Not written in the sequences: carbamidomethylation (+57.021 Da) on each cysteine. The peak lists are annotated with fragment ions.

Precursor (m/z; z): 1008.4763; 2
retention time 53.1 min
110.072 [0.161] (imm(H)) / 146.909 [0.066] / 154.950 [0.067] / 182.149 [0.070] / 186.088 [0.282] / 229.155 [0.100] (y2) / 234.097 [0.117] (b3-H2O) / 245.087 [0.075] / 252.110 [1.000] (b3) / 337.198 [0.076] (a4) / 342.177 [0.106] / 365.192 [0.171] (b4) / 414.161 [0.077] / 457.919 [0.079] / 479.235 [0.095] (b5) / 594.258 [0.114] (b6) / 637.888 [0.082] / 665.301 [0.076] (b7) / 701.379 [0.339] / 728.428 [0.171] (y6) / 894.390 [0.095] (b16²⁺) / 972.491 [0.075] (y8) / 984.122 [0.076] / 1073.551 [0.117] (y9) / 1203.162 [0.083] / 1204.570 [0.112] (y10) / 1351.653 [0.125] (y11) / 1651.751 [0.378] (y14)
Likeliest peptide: GGHINDAFMTEDERLTPL, 0.99
PTMs: none
Chemical formula: C86H134N24O30S
Mass error: -1.9 ppm
Backbone bonds with an ion: 10 of 17
Protein: Collectrin (CLTRN, Q9HBJ8)
Measured neutral mass: 2014.938 Da
Residues whose order the peaks leave open: G1-H3, E11-D12, E13-T16, P17-L18

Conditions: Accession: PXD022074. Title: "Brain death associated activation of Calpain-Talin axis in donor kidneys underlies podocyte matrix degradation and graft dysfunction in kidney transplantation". Sample organism: Homo sapiens. Sample conditions: run type: fraction series; material: kidney cortex biopsy, pooled; fraction: gel slice 15. Protease: trypsin. Measurements were performed with Q Exactive HF as the instrument.